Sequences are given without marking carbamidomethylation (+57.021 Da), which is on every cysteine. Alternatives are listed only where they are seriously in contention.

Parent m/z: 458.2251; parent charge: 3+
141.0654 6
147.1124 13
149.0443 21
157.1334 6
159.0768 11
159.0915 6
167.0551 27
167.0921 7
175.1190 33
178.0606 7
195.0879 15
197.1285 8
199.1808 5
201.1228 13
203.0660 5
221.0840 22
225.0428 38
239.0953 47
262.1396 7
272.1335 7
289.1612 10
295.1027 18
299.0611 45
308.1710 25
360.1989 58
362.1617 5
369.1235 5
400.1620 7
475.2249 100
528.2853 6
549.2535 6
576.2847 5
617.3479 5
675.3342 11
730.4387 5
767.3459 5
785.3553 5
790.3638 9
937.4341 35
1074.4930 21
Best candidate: GALGHFDSLDANR
Certainty: near certain
Molecular formula: C58H89N19O20; Monoisotopic mass: 1371.6531 Da; Bonds covered: 9 of 12; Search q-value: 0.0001; Protein match: Heparan sulfate 2-O-sulfotransferase hst-2 (hst-2, O17645); Residues: 240-252; Observed mass: 1371.653 Da; Order not shown by the fragments: G1-G4
Ion assignments:
141.0654 6 n/a
147.1124 13 n/a
149.0443 21 n/a
157.1334 6 n/a
159.0768 11 n/a
159.0915 6 n/a
167.0551 27 n/a
167.0921 7 int GH-CO
175.1190 33 y1
178.0606 7 n/a
195.0879 15 int GH
197.1285 8 n/a
199.1808 5 n/a
201.1228 13 int SL
203.0660 5 int DS
221.0840 22 n/a
225.0428 38 n/a
239.0953 47 n/a
262.1396 7 n/a
272.1335 7 y2-NH3
289.1612 10 y2
295.1027 18 n/a
299.0611 45 n/a
308.1710 25 int LGH
360.1989 58 y3
362.1617 5 n/a
369.1235 5 n/a
400.1620 7 int HFD
475.2249 100 y4
528.2853 6 n/a
549.2535 6 n/a
576.2847 5 n/a
617.3479 5 n/a
675.3342 11 y6
730.4387 5 n/a
767.3459 5 b8-H2O
785.3553 5 b8
790.3638 9 y7
937.4341 35 y8
1074.4930 21 y9

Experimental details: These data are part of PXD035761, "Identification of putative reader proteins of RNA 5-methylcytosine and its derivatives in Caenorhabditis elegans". organism=Caenorhabditis elegans. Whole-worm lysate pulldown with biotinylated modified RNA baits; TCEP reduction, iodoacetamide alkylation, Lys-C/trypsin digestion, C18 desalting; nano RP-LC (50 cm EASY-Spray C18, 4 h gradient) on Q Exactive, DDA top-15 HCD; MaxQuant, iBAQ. Enzyme: trypsin. Spectra from Q Exactive. The software merged each recognised isotope cluster into one peak at charge 1.